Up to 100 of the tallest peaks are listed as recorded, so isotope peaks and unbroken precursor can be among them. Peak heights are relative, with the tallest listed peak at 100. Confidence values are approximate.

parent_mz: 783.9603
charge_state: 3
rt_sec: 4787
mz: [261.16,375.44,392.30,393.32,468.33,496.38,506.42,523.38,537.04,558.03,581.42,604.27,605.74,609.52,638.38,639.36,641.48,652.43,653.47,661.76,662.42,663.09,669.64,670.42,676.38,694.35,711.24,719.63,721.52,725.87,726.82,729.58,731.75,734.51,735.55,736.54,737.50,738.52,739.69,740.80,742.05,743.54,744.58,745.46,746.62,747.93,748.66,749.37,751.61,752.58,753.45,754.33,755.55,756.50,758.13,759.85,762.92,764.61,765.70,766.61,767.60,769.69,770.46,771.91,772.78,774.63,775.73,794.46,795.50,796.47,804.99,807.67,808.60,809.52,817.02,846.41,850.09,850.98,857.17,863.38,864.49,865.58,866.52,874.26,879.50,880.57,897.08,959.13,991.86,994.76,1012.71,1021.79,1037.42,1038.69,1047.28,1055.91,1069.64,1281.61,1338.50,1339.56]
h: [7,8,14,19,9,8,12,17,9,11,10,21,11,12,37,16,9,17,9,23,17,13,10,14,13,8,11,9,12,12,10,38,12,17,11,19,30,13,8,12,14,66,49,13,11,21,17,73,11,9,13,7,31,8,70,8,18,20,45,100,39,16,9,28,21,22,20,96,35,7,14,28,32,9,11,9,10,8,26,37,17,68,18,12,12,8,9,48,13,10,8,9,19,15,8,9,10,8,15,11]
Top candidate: C[Carbamidomethyl]EEGQC[Carbamidomethyl]VC[Propionamide]DEGFAGVDC[Carbamidomethyl]SEK
Confidence: strong
Modified residues: carbamidomethylation on C1, carbamidomethylation on C6, propionamide on C8 and carbamidomethylation on C17
Elemental formula: C91H140N26O39S4
Monoisotopic mass: 2348.8654 Da
Error: -2.7 ppm
Matched intensity: 32%
Bond coverage: 11 of 19
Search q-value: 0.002
Source protein: Tenascin (TNC, P24821)
Taxon: Homo sapiens
Neutral mass: 2348.859 Da
Order not fixed by the main ion series: C1-Q5, C6-V7, D9-E10, S18-K20
Fragment assignments: y4 (523.38), y5 (638.38), y6 (737.50), y7 (794.46), y8 (865.58), y10 (1069.64), b5 (604.27), b7 (863.38), b8 (1037.42), b10 (1281.61), b10++ (641.48), b11 (1338.50), b12++ (743.54), b14++ (807.67), b15++ (857.17), b17++ (994.76), b7-NH3 (846.41), b12-H2O++ (734.51), y5 isotope (639.36), y6 isotope (738.52), y7 isotope (795.50), b7 isotope (864.49), y8 isotope (866.52), b11 isotope (1339.56)

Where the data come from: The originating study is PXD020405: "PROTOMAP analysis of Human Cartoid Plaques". Sample organism: Homo sapiens. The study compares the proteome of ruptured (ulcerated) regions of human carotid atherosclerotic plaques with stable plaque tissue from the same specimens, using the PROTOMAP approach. Sample details: material: carotid atherosclerotic plaque tissue; clinical group: carotid atherosclerosis; method: SDS-PAGE in-gel tryptic digest, label-free LC-MS/MS; fraction: gel band 1. The peptides result from digestion with trypsin. MS/MS fragmentation: CID. Low-resolution MS/MS; allow 0.5 m/z on fragment masses.